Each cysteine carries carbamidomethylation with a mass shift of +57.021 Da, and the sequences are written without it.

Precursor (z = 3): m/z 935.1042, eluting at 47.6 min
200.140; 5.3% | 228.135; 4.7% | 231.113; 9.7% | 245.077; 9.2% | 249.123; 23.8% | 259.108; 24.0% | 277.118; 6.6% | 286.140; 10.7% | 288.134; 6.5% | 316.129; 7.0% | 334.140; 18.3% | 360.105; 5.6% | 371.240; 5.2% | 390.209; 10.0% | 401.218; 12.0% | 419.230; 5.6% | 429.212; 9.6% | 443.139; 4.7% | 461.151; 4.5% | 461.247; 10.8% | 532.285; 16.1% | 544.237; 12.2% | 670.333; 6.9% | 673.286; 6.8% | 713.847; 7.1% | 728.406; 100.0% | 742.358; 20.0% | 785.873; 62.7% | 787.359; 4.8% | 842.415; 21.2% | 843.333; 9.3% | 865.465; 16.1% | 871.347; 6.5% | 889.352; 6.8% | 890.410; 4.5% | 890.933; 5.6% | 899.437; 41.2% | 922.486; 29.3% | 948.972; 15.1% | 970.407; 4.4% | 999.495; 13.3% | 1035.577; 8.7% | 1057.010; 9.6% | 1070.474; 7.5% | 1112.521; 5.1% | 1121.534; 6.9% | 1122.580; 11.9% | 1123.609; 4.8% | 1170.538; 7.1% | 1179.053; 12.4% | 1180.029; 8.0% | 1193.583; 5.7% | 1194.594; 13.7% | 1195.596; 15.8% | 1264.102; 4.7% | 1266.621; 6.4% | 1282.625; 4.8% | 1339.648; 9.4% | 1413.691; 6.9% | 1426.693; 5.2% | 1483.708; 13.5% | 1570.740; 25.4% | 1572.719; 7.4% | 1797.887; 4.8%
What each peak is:
200.14: internal NI-CO
228.14: internal NI
245.08: internal DE
249.12: a2
259.11: b2-H2O
277.12: b2
286.14: internal GLD
316.13: b3-H2O
334.14: b3
360.11: internal DED
390.21: y4
429.21: b4-H2O
461.15: internal DEDT
461.25: y5
532.29: y6
544.24: b5-H2O
670.33: y14^2
673.29: b6-H2O
713.85: y15^2
728.41: y8
742.36: y16^2
785.87: y17^2
842.42: y18^2
865.47: y9
889.35: b8-H2O
899.44: y19^2
922.49: y10
948.97: y20^2
999.50: y21^2
1035.58: y11
1057.01: y22^2
1112.52: y23-H2O^2
1121.53: y23^2
1170.54: y24-NH3^2
1179.05: y24^2
1264.10: y26^2
1282.63: y13
1339.65: y14
1426.69: y15
1483.71: y16
1570.74: y17
Ranking:
- EFGLDEDTVNISGSGCSLGHPVAASGAR [0.99]
Mods: only the fixed ones
Elemental formula: C116H183N35O44S
Calculated mass: 2802.2879 Da
Precursor error: +1.0 ppm
Bonds covered: 21 of 27
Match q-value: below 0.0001
From protein: Probable acetyl-CoA acetyltransferase (FRAAL3973, Q0RIQ2)
Protein positions: 328-355
Observed mass: 2802.291 Da

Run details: organism=Frankia alni ACN14a. The sample: strain: ACN14a. The digesting enzyme was trypsin. Mass spectrometer used: Q Exactive.